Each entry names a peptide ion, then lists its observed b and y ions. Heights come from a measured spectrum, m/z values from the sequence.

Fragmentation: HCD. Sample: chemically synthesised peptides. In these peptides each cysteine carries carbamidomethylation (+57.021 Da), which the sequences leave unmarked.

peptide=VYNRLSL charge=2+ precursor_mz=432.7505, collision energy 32
765.425 ... 100 [y6]
733.399 ... 6 [b6]
646.367 ... 3 [b5]
602.362 ... 95 [y5]
533.283 ... 12 [b4]
488.319 ... 6 [y4]
367.203 ... 5 [b6++]
267.145 ... 2 [b4++]
263.139 ... 5 [b2]
219.134 ... 7 [y2]
132.102 ... 8 [y1]

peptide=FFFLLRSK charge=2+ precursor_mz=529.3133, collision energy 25
910.551 ... 8 [y7]
824.482 ... 5 [b6]
763.482 ... 100 [y6]
616.414 ... 29 [y5]
555.297 ... 4 [b4]
503.330 ... 22 [y4]
455.779 ... 18 [y7++]
442.213 ... 16 [b3]
390.246 ... 8 [y3]
382.245 ... 22 [y6++]
295.144 ... 39 [b2]
234.145 ... 3 [y2]
147.113 ... 3 [y1]

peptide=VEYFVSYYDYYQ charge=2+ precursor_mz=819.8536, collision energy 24
1329.567 ... 12 [b10]
1166.504 ... 16 [b9]
1100.457 ... 6 [y8]
1051.477 ... 8 [b8]
1001.389 ... 14 [y7]
914.357 ... 13 [y6]
888.414 ... 11 [b7]
751.293 ... 28 [y5]
725.350 ... 6 [b6]
638.318 ... 21 [b5]
588.230 ... 12 [y4]
539.250 ... 30 [b4]
473.203 ... 16 [y3]
392.182 ... 24 [b3]
310.140 ... 79 [y2]
229.118 ... 17 [b2]
147.076 ... 100 [y1]

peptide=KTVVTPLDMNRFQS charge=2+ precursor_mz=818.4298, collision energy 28
1507.757 ... 6 [y13]
1406.710 ... 9 [y12]
1307.641 ... 17 [y11]
1208.573 ... 34 [y10]
1107.525 ... 100 [y9]
897.388 ... 7 [y7]
854.498 ... 7 [b8]
782.361 ... 19 [y6]
765.909 ... 5 [b13++]
604.790 ... 5 [y10++]
554.266 ... 6 [y9++]
529.334 ... 20 [b5]
428.287 ... 11 [b4]
329.218 ... 10 [b3]
230.150 ... 11 [b2]

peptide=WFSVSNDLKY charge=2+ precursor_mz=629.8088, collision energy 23
1077.536 ... 2 [b9]
1072.531 ... 17 [y9]
949.441 ... 4 [b8]
925.463 ... 100 [y8]
838.430 ... 13 [y7]
836.357 ... 5 [b7]
739.362 ... 18 [y6]
652.330 ... 4 [y5]
607.287 ... 4 [b5]
539.272 ... 3 [b9++]
538.287 ... 2 [y4]
520.255 ... 2 [b4]
423.260 ... 8 [y3]
421.187 ... 8 [b3]
334.155 ... 36 [b2]
310.176 ... 11 [y2]
182.081 ... 9 [y1]

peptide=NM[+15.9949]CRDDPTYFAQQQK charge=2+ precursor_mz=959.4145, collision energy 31
1643.658 ... 8 [b13]
1515.599 ... 19 [b12]
1387.541 ... 24 [b11]
1169.435 ... 29 [b9]
1110.558 ... 59 [y9]
1006.372 ... 19 [b8]
912.457 ... 12 [y7]
828.875 ... 10 [y13++]
808.271 ... 100 [b6]
749.394 ... 30 [y6]
694.274 ... 12 [b11++]
693.244 ... 13 [b5]
658.755 ... 11 [b10++]
602.326 ... 46 [y5]
585.221 ... 13 [b9++]
531.289 ... 13 [y4]
503.689 ... 8 [b8++]
403.230 ... 24 [y3]
275.171 ... 24 [y2]
262.086 ... 8 [b2]
147.113 ... 17 [y1]

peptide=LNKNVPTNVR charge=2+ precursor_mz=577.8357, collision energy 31
1041.580 ... 1 [y9]
927.537 ... 13 [y8]
799.442 ... 59 [y7]
685.399 ... 31 [y6]
586.331 ... 100 [y5]
521.294 ... 13 [y9++]
489.278 ... 3 [y4]
470.272 ... 12 [b4]
464.272 ... 29 [y8++]
388.230 ... 1 [y3]
356.229 ... 4 [b3]
228.134 ... 7 [b2]
175.119 ... 4 [y1]

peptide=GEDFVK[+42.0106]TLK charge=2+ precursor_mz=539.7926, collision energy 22
932.472 ... 12 [b8]
892.514 ... 100 [y7]
819.388 ... 4 [b7]
777.487 ... 40 [y6]
718.341 ... 12 [b6]
630.419 ... 72 [y5]
548.235 ... 23 [b5]
531.350 ... 68 [y4]
511.282 ... 7 [y8++]
449.167 ... 20 [b4]
446.761 ... 30 [y7++]
389.247 ... 5 [y6++]
361.245 ... 26 [y3]
315.713 ... 1 [y5++]
302.098 ... 42 [b3]
260.197 ... 10 [y2]
187.071 ... 55 [b2]
147.113 ... 23 [y1]

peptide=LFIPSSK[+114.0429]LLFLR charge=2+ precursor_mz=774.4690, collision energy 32
1287.778 ... 5 [y10]
1174.694 ... 100 [y9]
1077.641 ... 13 [y8]
1000.583 ... 2 [b8]
990.609 ... 8 [y7]
903.577 ... 3 [y6]
661.440 ... 6 [y5]
644.393 ... 12 [y10++]
587.851 ... 89 [y9++]
548.355 ... 2 [y4]
435.271 ... 5 [y3]
374.244 ... 3 [b3]
288.203 ... 3 [y2]
261.160 ... 52 [b2]
175.119 ... 3 [y1]